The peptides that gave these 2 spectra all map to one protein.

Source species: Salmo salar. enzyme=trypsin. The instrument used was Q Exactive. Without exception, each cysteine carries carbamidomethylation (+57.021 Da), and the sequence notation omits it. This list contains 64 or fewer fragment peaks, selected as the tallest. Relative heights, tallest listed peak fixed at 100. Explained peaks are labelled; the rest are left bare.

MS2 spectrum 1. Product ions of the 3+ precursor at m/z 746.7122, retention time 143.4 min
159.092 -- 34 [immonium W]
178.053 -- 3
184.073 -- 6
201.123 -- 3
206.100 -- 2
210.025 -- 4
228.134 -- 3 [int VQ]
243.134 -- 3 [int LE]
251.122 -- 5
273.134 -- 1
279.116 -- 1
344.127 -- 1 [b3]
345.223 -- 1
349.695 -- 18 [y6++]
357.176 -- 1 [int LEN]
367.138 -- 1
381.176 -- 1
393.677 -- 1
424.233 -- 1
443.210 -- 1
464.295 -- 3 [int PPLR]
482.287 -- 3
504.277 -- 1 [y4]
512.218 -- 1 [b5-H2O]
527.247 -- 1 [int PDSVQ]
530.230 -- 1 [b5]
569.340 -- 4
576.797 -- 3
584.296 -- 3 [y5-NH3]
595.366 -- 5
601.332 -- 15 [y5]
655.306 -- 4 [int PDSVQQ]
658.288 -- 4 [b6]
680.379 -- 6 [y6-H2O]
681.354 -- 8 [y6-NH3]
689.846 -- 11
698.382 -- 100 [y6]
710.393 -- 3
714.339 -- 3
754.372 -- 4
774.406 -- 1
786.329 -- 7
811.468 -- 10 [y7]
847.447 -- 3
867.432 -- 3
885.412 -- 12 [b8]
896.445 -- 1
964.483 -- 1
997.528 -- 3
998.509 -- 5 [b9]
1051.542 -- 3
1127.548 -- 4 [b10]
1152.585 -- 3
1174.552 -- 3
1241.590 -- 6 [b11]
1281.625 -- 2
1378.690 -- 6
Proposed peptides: {"MPDSVQQVLENWIPPLRSE": "99%"}

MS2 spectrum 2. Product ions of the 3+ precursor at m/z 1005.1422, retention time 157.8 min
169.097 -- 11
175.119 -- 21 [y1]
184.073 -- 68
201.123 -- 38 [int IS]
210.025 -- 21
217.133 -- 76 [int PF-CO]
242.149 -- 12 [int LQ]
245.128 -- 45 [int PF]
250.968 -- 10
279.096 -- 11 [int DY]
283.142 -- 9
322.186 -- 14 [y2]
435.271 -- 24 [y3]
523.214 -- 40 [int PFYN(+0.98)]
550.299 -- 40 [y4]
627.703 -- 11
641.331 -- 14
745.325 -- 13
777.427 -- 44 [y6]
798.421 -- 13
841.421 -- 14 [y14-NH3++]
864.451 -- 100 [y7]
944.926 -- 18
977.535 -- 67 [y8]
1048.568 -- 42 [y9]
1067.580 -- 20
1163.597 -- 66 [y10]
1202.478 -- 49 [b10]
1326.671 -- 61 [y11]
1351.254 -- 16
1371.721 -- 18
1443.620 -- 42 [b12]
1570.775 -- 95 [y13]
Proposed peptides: {"NPDMHTIDYDLQPFYN(+0.98)AISNLDIFR": "99%"}

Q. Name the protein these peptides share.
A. Apolipoprotein B-100 (apoba, A0A1S3SQ44).